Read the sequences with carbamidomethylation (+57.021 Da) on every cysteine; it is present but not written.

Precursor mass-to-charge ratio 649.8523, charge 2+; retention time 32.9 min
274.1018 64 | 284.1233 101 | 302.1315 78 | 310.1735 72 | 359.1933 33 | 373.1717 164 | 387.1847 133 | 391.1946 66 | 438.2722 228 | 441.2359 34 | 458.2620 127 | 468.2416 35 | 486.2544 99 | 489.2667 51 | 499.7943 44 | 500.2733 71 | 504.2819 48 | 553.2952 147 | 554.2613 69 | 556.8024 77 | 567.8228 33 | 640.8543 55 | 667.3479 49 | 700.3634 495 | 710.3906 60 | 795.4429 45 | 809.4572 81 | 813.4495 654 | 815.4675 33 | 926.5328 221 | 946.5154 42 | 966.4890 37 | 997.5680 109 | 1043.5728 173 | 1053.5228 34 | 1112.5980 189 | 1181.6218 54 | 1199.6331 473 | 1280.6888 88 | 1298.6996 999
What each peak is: y2+ = 310.1735, y3+ = 438.2722, y4+ = 553.2952, y5+ = 700.3634, y6+ = 813.4495, y7+ = 926.5328, y8+ = 997.5680, y9+ = 1112.5980, y9++ = 556.8024, y10+ = 1199.6331, b3+ = 302.1315, b4+ = 373.1717, b5+ = 486.2544, y6-H2O+ = 795.4429, y10-H2O+ = 1181.6218, b3-H2O+ = 284.1233, b5-H2O+ = 468.2416, a5+ = 458.2620, precursor-H2O++ = 640.8543, precursor+ = 1298.6996, int. SDA = 274.1018, int. SDAL = 387.1847, int. FDK = 391.1946, int. LLFD = 489.2667, int. LFDK = 504.2819, int. FDKY = 554.2613
What it could be: {"VSDALLFDKYK": 0.99}
Molecular formula: C61H95N13O18
Precursor mass error: -1.4 ppm
Explained intensity: 86%
Bond coverage: 9 of 10
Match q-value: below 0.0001
Source protein: LPS-assembly protein LptD (lptD, A0A0H3CA88)
Measured neutral mass: 1297.690 Da

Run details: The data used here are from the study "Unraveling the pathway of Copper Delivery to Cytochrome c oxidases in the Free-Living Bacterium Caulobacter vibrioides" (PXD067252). Sample source (organism): Caulobacter vibrioides NA1000. Conditions of this sample: strain: NA1000; material: whole cells. The enzyme used for digestion was trypsin. The mass spectrometer used for acquisition was timsTOF Pro.